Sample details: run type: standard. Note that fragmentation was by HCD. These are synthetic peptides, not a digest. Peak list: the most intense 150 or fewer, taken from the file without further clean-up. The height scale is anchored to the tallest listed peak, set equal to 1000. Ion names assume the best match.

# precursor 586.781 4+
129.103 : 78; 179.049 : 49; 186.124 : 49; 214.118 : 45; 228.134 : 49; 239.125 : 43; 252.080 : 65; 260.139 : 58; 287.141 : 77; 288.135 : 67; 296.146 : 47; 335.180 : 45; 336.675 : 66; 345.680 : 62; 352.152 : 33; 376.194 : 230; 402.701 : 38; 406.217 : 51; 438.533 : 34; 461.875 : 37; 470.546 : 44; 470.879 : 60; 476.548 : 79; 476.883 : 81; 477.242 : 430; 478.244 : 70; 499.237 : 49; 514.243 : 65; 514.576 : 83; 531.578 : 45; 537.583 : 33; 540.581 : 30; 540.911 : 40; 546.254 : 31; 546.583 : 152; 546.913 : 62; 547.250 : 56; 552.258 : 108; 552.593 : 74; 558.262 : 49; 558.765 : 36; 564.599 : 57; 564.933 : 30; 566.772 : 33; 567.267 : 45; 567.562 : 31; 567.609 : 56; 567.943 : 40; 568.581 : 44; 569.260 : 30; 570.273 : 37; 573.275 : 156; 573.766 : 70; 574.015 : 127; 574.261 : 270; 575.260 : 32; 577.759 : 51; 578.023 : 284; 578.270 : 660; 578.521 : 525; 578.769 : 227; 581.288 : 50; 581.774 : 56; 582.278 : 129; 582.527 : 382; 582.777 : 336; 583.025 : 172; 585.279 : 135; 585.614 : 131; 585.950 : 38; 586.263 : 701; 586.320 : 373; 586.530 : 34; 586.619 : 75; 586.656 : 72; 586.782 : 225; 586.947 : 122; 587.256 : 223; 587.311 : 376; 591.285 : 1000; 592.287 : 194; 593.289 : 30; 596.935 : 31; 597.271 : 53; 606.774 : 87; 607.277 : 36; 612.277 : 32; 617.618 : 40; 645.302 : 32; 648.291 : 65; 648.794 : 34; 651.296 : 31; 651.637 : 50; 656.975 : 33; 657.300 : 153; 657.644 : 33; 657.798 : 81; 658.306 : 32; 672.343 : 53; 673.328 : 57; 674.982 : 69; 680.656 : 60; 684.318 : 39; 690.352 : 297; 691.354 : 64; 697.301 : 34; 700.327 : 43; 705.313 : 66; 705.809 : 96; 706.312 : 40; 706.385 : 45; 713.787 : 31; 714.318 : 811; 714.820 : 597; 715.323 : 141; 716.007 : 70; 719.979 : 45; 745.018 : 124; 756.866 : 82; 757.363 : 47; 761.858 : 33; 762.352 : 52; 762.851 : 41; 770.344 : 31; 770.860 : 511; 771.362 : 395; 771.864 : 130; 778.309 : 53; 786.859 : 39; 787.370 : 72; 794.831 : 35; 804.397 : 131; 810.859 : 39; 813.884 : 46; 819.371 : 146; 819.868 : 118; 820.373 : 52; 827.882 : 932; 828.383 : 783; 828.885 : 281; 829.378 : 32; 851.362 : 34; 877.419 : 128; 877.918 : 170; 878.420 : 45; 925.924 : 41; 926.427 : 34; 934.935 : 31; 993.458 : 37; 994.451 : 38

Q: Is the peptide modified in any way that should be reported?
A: None to report.

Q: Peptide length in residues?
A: Its length is 20 residues.

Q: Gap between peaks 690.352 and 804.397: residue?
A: The step is 114.045; asparagine (N) has residue mass 114.043 and matches it.

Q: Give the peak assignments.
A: 591.29 (y5), 827.88 (b14^2+), 714.32 (b12^2+), 828.38 (b14^2+ isotope), 714.82 (b12^2+ isotope), 770.86 (b13^2+), 477.24 (y4), 771.36 (b13^2+ isotope), 582.53 (parent-NH3^4+), 582.78 (parent-NH3^4+ isotope), 690.35 (y6), 828.89 (b14^2+ 2nd isotope), 574.26 (y5-NH3), 376.19 (y3), 586.78 (parent^4+), 592.29 (y5 isotope), 583.03 (parent-NH3^4+ 2nd isotope), 877.92 (b15^2+ isotope), 573.28 (y5-H2O), 657.30 (b11^2+), 819.37 (b14-NH3^2+), 715.32 (b12^2+ 2nd isotope), 804.40 (y7), 771.86 (b13^2+ 2nd isotope), 582.28 (parent-H2O^4+), 877.42 (b15^2+), 819.87 (b14-NH3^2+ isotope), 552.26 (b14^3+), 705.81 (b12-NH3^2+), 606.77 (b10^2+), 514.58 (b13^3+ isotope), 476.88 (b12^3+ isotope), 657.80 (b11^2+ isotope), 476.55 (b12^3+), 287.14 (y5-H2O^2+), 552.59 (b14^3+ isotope), 787.37 (y7-NH3), 478.24 (y4 isotope), 288.14 (b2), 705.31 (b12-H2O^2+), 336.68 (y6-H2O^2+), 514.24 (b13^3+), 648.29 (b11-H2O^2+), 691.35 (y6 isotope), 345.68 (y6^2+), 260.14 (a2), 673.33 (y6-NH3), 672.34 (y6-H2O), 820.37 (b14-NH3^2+ 2nd isotope), 762.35 (b13-NH3^2+), 228.13 (internal NL), 186.12 (internal NV-CO), 296.15 (y5^2+), 214.12 (internal NV), 878.42 (b15^2+ 2nd isotope), 239.13 (y4^2+), 762.85 (b13-NH3^2+ isotope), 925.92 (b16-NH3^2+), 706.31 (b12-NH3^2+ isotope), 402.70 (y7^2+), 607.28 (b10^2+ isotope), 438.53 (b11^3+), 648.79 (b11-H2O^2+ isotope), 926.43 (b16-NH3^2+ isotope), 761.86 (b13-H2O^2+), 656.98 (b17^3+), 645.30 (b5), 575.26 (y5-NH3 isotope), 593.29 (y5 2nd isotope)

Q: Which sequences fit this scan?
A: TWKNDSTHQNTNLNVNTSNR - 0.99

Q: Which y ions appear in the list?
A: y3, y4, y5, y6 and y7.